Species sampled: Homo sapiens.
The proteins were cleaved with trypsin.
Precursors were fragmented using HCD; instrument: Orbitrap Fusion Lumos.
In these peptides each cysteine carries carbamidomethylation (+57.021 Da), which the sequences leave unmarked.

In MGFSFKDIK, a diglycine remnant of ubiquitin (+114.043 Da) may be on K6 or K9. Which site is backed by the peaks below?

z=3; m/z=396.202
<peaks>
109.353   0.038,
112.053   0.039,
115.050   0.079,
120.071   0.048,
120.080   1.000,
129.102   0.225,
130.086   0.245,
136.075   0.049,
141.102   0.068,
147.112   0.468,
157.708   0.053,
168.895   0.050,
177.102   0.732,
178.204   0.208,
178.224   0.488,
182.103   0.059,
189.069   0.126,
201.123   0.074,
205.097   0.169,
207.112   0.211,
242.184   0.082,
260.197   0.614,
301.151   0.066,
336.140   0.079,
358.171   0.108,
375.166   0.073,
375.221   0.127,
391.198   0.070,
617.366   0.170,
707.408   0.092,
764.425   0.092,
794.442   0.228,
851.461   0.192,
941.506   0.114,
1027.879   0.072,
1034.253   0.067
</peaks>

K6 fits y_1 at 147.112, y_2 at 260.197 and y_3 at 375.221; the alternative, K9, fails to. Modified at K6: MGFSFK[GG]DIK.

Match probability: 99%
Marked peaks: 120.080 -> imm F, 129.102 -> y_1-H2O, 130.086 -> y_1-NH3, 147.112 -> y_1, 177.102 -> internal GF-CO, 189.069 -> b_2, 205.097 -> internal GF, 242.184 -> y_2-H2O, 260.197 -> y_2, 336.140 -> b_3, 358.171 -> internal K[GG]D, 375.221 -> y_3, 617.366 -> y_4, 764.425 -> y_5, 851.461 -> y_6